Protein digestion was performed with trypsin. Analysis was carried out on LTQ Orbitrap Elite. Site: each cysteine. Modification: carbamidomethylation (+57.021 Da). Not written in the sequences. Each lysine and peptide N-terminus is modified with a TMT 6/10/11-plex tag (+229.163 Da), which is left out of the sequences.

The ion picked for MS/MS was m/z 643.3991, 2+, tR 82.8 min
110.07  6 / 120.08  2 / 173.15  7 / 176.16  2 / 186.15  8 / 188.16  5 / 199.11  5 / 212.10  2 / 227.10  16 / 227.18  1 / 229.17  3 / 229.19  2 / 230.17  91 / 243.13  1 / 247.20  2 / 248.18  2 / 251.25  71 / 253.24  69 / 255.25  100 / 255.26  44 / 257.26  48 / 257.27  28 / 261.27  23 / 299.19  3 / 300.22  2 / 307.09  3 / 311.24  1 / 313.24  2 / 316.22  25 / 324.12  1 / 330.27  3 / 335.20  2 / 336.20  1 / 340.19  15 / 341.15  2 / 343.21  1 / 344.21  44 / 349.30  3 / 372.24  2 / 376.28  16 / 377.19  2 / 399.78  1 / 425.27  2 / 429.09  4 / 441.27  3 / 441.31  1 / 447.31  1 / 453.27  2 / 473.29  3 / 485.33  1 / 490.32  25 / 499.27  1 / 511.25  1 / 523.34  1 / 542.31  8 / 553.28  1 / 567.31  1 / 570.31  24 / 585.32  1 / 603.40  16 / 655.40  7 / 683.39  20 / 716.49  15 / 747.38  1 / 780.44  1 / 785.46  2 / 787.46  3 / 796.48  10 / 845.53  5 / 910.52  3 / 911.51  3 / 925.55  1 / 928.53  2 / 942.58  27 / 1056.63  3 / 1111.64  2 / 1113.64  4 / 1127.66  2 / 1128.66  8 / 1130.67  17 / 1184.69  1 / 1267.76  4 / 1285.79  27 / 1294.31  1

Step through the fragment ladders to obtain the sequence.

In neutral form, the 2+ precursor at m/z 643.3991 has a mass of 1284.784 Da.

y fragments, read from the C-terminus, starting with one water and one proton (19.018):
y1 376.28: +357.26 = K(+229.16)
y2 490.32: +114.04 = N
y3 603.40: +113.08 = L/I
y4 716.49: +113.09 = L/I
y5 845.53: +129.04 = E
y6 942.58: +97.05 = P
From the final y ion to the whole peptide (MH+): 343.21 = N with the terminal +229.16

b ions: N-terminus first, starting mass one proton (1.007):
b1 344.21: +343.20 = N with the terminal +229.16
b2 441.27: +97.06 = P
b3 570.31: +129.04 = E
b4 683.39: +113.08 = L/I
b5 796.48: +113.09 = L/I
b6 910.52: +114.04 = N
From the final b ion to the full peptide (MH+, water subtracted): 357.26 = K(+229.16)

Sequence matched: NPELINK (theoretical mass 1284.781 Da). The ladders do not distinguish L from I.

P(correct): 0.99
Annotated peaks: 230.17 [intact tag]; 316.22 [a1]; 340.19 [internal PEL]; 344.21 [b1]; 376.28 [y1]; 441.27 [b2]; 453.27 [internal PELI]; 473.29 [y2-NH3]; 490.32 [y2]; 542.31 [a3]; 553.28 [b3-NH3]; 567.31 [internal PELIN]; 570.31 [b3]; 603.40 [y3]; 655.40 [a4]; 683.39 [b4]; 716.49 [y4]; 796.48 [b5]; 845.53 [y5]; 910.52 [b6]; 925.55 [y6-NH3]; 942.58 [y6]; 1285.79 [precursor]